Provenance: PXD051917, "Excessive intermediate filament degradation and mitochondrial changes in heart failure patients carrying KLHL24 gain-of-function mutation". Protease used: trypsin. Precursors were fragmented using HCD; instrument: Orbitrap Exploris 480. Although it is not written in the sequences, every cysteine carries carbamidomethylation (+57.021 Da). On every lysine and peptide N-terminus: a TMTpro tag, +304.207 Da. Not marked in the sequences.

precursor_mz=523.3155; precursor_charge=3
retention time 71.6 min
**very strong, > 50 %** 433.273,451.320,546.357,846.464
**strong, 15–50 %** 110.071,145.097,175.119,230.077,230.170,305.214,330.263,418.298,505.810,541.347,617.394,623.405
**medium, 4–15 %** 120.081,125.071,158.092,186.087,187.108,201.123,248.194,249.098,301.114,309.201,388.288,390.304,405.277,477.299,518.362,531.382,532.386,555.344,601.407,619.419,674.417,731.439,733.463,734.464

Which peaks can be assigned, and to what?
186.087: int(AGG), 201.123: int(VT), 230.077: int(GGD), 301.114: int(AGGD), 305.214: intact tag, 405.277: a1, 433.273: b1, 451.320: y1, 518.362: a2, 546.357: b2, 617.394: b3, 623.405: y3, 674.417: b4, 731.439: b5, 846.464: b6

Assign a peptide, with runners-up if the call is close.
QIAGGDVTAK
Match confidence: 99%